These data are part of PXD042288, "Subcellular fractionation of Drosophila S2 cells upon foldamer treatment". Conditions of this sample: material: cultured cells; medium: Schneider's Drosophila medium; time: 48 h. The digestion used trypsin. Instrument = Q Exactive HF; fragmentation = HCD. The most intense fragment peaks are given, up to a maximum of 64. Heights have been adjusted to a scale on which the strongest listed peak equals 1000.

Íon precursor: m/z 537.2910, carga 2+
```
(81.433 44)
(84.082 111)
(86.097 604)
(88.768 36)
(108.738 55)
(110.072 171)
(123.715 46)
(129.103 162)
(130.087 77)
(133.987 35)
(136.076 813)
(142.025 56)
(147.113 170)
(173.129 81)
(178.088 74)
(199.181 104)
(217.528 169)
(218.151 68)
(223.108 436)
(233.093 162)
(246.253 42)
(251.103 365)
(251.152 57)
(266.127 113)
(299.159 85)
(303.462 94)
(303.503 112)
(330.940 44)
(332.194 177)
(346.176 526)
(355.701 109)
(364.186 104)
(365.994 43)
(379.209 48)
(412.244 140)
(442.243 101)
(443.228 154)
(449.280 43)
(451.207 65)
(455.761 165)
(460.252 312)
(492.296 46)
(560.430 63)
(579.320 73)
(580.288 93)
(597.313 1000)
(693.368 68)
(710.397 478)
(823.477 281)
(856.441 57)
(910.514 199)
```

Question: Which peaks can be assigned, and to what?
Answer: immonium K-NH3 = 84.082, immonium L/I = 86.097, immonium H = 110.072, y1-H2O = 129.103, y1-NH3 = 130.087, immonium Y = 136.076, y1 = 147.113, y2 = 218.151, a2 = 223.108, b2-H2O = 233.093, b2 = 251.103, internal-IH = 251.152, internal-HQ = 266.127, y5^2+ = 299.159, y3 = 332.194, b3-H2O = 346.176, y6^2+ = 355.701, b3 = 364.186, internal-IHQ = 379.209, y7^2+ = 412.244, y4-H2O = 442.243, y4-NH3 = 443.228, internal-HQNA = 451.207, y8^2+ = 455.761, y4 = 460.252, internal-LIHQ = 492.296, y5-NH3 = 580.288, y5 = 597.313, y6-NH3 = 693.368, y6 = 710.397, y7 = 823.477, b7 = 856.441, y8 = 910.514

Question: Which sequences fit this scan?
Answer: YSLIHQNAK [secure, 99%]